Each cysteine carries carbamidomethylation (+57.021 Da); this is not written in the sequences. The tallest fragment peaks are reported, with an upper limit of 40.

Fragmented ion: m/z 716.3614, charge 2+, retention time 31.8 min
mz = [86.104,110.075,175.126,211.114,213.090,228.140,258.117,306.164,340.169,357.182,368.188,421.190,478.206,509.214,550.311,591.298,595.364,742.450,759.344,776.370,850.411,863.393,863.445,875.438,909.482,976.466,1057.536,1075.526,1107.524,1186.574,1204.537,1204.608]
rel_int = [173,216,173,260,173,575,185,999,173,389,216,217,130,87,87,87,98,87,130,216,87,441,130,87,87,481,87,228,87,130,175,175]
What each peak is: 175.126 y1, 306.164 y2, 421.190 y3, 478.206 y4, 591.298 y5, 776.370 y7, 863.393 y8, 976.466 y9, 1075.526 y10, 1204.608 y11, 228.140 b2, 357.182 b3, 759.344 y7-NH3, 1057.536 y10-H2O, 1186.574 y11-H2O, 211.114 b2-NH3
Best hit: VQEVLSGQLGDMR [99%]
Precursor error: -7.3 ppm | Intensity explained: 69% | Bond coverage: 10 of 12 | Residues whose order the peaks leave open: V1-Q2, G7-Q8

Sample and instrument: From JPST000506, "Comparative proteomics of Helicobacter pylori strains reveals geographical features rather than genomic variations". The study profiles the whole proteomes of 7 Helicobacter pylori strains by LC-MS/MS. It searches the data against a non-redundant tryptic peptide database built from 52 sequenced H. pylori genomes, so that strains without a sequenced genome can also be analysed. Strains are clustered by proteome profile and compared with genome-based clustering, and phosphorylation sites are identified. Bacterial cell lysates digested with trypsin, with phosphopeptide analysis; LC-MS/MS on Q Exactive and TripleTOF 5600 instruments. Conditions of this sample: organism: Helicobacter pylori. Protease used: trypsin.